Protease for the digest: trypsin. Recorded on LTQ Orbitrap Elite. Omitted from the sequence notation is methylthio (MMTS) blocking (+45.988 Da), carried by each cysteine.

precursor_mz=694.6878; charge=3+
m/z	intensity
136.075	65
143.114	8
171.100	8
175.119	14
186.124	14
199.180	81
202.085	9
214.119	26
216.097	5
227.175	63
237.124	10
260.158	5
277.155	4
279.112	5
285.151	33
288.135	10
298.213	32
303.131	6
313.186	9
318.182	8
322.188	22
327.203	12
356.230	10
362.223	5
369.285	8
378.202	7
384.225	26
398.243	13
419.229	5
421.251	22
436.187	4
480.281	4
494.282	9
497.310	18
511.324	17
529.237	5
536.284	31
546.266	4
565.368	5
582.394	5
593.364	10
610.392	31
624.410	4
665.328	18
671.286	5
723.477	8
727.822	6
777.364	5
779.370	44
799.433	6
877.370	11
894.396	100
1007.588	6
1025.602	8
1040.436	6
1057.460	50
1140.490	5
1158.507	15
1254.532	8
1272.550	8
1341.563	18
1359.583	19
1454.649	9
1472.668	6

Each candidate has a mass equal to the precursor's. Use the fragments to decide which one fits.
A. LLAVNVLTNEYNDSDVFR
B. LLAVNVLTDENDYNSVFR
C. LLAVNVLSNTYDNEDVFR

Option C.

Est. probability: 0.99
Fragment ions: 136.075 -> imm Y, 175.119 -> y1, 186.124 -> internal-VN-CO, 199.180 -> a2, 214.119 -> internal-VN, 216.097 -> internal-NT, 227.175 -> b2, 298.213 -> b3, 303.131 -> internal-SNT, 313.186 -> internal-VNV, 322.188 -> y2, 327.203 -> internal-NVL, 384.225 -> internal-AVNV, 398.243 -> internal-LAVN, 511.324 -> b5, 529.237 -> y8++, 536.284 -> y4, 582.394 -> a6, 593.364 -> b6-NH3, 610.392 -> b6, 665.328 -> y5, 671.286 -> y11-H2O++, 723.477 -> b7, 777.364 -> y13-H2O++, 779.370 -> y6, 877.370 -> y7-NH3, 894.396 -> y7, 1007.588 -> b10-H2O, 1025.602 -> b10, 1040.436 -> y8-NH3, 1057.460 -> y8, 1140.490 -> y9-H2O, 1158.507 -> y9, 1254.532 -> y10-H2O, 1272.550 -> y10, 1341.563 -> y11-H2O, 1359.583 -> y11, 1454.649 -> y12-H2O, 1472.668 -> y12